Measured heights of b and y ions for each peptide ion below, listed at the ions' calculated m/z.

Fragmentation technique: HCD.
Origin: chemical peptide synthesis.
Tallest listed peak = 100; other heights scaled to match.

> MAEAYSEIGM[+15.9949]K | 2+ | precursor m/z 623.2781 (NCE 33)
147.113	37	y1
203.085	100	b2
294.148	13	y2
332.127	59	b3
351.170	52	y3
403.165	18	b4
422.199	2	y7^2
464.254	27	y4
593.296	18	y5
680.328	65	y6
843.392	55	y7
914.429	57	y8
1043.471	38	y9
1114.509	25	y10

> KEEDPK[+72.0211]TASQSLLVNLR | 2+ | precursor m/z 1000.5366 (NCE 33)
175.119	11	y1
258.145	4	b2
288.203	4	y2
387.187	7	b3
402.246	12	y3
501.314	9	y4
502.214	55	b4
599.267	1	b5
614.398	8	y5
727.482	4	y6
749.933	15	y13^2
750.383	1	b13^2
799.383	7	b6
814.515	11	y7
900.431	4	b7
936.489	3	y16^2
942.573	7	y8
971.468	4	b8
1029.605	24	y9
1058.500	1	b9
1100.642	28	y10
1186.559	1	b10
1201.690	39	y11
1273.591	1	b11
1386.675	2	b12
1401.806	9	y12
1498.859	100	y13
1598.827	2	b14
1613.886	10	y14
1742.928	6	y15
1871.971	4	y16

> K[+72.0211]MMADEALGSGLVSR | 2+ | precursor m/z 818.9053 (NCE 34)
175.119	100	y1
262.151	17	y2
332.164	63	b2
361.219	9	y3
463.204	44	b3
474.303	2	y4
531.325	15	y5
534.241	5	b4
618.357	13	y6
649.268	4	b5
653.327	2	y13^2
675.378	69	y7
778.311	2	b6
788.462	36	y8
859.500	41	y9
988.542	43	y10
1103.569	47	y11
1174.606	44	y12
1305.647	62	y13
1436.687	24	y14

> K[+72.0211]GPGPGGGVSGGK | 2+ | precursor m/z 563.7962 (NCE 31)
147.113	14	y1
204.134	5	y2
258.145	51	b2
261.156	10	y3
348.188	18	y4
355.198	13	b3
358.190	33	y9^2
386.701	5	y10^2
412.219	15	b4
433.722	1	b10^2
435.227	100	y11^2
463.738	12	y12^2
504.278	7	y6
509.272	1	b5
561.299	8	y7
618.321	7	y8
623.315	1	b7
680.336	1	b8
715.373	44	y9
772.395	33	y10
779.405	2	b9
866.437	1	b10
869.448	48	y11
923.458	2	b11
926.469	25	y12
980.480	1	b12

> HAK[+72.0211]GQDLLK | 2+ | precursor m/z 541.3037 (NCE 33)
147.113	76	y1
209.103	67	b2
260.197	35	y2
297.653	4	b5^2
355.167	20	b6^2
373.281	19	y3
437.256	4	y7^2
466.241	9	b4
488.308	10	y4
594.299	15	b5
673.388	23	y6
709.326	100	b6
822.410	92	b7
873.504	55	y7
935.495	28	b8
944.541	59	y8

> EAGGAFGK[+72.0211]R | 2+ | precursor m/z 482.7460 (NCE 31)
175.119	21	y1
201.087	18	b2
258.108	3	b3
290.166	22	y4^2
315.130	2	b4
325.685	7	y5^2
354.195	2	y6^2
375.235	9	y2
382.706	2	y7^2
386.167	2	b5
418.225	1	y8^2
432.257	88	y3
579.325	100	y4
650.362	28	y5
707.383	18	y6
764.405	66	y7
790.373	1	b8
835.442	6	y8